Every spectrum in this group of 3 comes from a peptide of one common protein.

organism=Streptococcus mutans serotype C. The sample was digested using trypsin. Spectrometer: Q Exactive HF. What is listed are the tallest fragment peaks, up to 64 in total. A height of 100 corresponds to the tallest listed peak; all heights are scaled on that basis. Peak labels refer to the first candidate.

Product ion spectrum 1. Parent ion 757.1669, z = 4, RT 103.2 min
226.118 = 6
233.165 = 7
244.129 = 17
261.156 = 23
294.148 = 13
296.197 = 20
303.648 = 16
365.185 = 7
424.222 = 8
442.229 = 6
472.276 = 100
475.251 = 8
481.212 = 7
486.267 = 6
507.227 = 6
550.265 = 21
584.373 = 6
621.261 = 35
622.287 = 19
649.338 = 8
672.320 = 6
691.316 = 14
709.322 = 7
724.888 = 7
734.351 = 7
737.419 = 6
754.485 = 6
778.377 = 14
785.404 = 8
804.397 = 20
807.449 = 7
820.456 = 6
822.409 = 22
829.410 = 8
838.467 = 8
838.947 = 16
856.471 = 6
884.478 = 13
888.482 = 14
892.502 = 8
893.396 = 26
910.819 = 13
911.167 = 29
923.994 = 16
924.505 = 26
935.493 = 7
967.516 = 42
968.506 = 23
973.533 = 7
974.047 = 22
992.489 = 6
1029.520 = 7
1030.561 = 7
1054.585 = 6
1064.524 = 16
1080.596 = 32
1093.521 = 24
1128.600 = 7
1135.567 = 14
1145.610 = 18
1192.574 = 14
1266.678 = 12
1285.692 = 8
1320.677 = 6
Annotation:
y2 +M[+15.9949]K	294.148
y3 +A	365.185
y5 +NA	550.265
y6 +V	649.338
y7 +E	778.377
y8 +D	893.396
y9 +V	992.489
y10 +T	1093.521
y11 +V	1192.574
y12 +K	1320.677
y13²⁺ +K	724.888
y15²⁺ +LD	838.947
y16²⁺ +V	888.482
y17²⁺ +A	923.994
y18²⁺ +V	973.533
y24²⁺	1266.678
y26³⁺ +PT	910.819
b3 +VPV	296.197
b8	737.419
b9 +T	838.467
b10 +E	967.516
b11 +L	1080.596
y5-CH4SO	486.267
y8-CH4SO	829.410
y10-CH4SO	1029.520
b9-H2O	820.456
int. GSV-H2O	226.118
int. GSV	244.129
int. PTGSV	442.229
Candidate: VPVPTGSVTELVAVLDKKVTVDEVNAAM[+15.9949]K (almost certain)

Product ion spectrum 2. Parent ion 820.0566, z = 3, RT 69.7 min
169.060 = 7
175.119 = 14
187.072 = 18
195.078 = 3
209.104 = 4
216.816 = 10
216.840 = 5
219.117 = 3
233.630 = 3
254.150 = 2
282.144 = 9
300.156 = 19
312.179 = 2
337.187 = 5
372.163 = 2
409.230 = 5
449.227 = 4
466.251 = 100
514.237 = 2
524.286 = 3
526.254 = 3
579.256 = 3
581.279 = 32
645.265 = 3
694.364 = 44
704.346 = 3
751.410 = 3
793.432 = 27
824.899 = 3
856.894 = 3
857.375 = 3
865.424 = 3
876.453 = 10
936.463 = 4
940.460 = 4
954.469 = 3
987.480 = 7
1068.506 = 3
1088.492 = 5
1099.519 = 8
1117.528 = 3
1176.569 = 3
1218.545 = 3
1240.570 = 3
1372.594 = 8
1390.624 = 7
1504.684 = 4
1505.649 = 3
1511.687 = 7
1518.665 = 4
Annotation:
y1 +R	175.119
y2 +H	312.179
y3 +P	409.230
y4 +G	466.251
y4²⁺	233.630
y5 +D	581.279
y6 +L	694.364
y7 +V	793.432
y8 +M[+15.9949]	940.460
y11 +GDQ	1240.570
y13 +YT	1504.684
y15²⁺ +HA	856.894
b2 +EG	187.072
b3 +L	300.156
b9	954.469
b10 +Y	1117.528
b13 +TGD	1390.624
y4-NH3	449.227
y9-NH3²⁺	526.254
y11-CH4SO	1176.569
y15-CH4SO²⁺	824.899
b2-H2O	169.060
b3-H2O	282.144
b5-H2O	514.237
b8-H2O	865.424
b9-H2O	936.463
b10-H2O	1099.519
int. HA	209.104
Candidate: EGLMTTIHAYTGDQM[+15.9949]VLDGPHR (almost certain)

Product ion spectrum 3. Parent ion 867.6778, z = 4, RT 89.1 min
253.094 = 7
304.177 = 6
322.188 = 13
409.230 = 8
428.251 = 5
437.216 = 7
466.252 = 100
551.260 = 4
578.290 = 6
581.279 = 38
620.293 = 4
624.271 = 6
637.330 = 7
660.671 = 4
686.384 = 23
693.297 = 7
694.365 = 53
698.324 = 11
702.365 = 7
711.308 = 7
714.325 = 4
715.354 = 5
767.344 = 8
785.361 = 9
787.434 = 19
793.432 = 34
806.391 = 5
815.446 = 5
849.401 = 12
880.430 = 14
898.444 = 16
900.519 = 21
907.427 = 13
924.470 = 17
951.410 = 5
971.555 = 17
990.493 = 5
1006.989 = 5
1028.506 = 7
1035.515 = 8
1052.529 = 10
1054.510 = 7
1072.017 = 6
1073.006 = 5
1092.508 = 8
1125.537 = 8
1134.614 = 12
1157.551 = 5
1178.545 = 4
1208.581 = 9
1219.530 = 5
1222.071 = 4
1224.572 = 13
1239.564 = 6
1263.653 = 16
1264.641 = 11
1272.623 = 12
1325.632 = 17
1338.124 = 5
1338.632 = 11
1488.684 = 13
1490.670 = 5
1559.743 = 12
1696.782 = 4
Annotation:
y3 +PHR	409.230
y4 +G	466.252
y5 +D	581.279
y6 +L	694.365
y7 +V	793.432
y8 +M	924.470
y9 +Q	1052.529
y11 +GD	1224.572
y12 +T	1325.632
y13 +Y	1488.684
y14 +A	1559.743
y15 +H	1696.782
b3 +ALH	322.188
b4 +D	437.216
b5 +N	551.260
b6 +F	698.324
b7 +S	785.361
b8 +I	898.444
b10²⁺ +KE	578.290
b18²⁺	990.493
b18³⁺	660.671
b19²⁺ +Y	1072.017
b22²⁺ +TGD	1208.581
b23²⁺ +Q	1272.623
b24²⁺ +M	1338.124
y9-NH3	1035.515
b3-H2O	304.177
b7-H2O	767.344
b8-H2O	880.430
int. HD	253.094
int. IKEG	428.251
b24²⁺+i	1338.632
Candidate: ALHDNFSIKEGLMTTIHAYTGDQMVLDGPHR (almost certain)

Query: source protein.
Glyceraldehyde-3-phosphate dehydrogenase (gapC, Q8DVV3).

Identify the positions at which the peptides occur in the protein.
ALHDNFSIKEGLMTTIHAYTGDQMVLDGPHR (164-194), EGLMTTIHAYTGDQMVLDGPHR (173-194), VPVPTGSVTELVAVLDKKVTVDEVNAAMK (237-265).

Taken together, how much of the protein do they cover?
That is 60 of 337 residues, so 18%.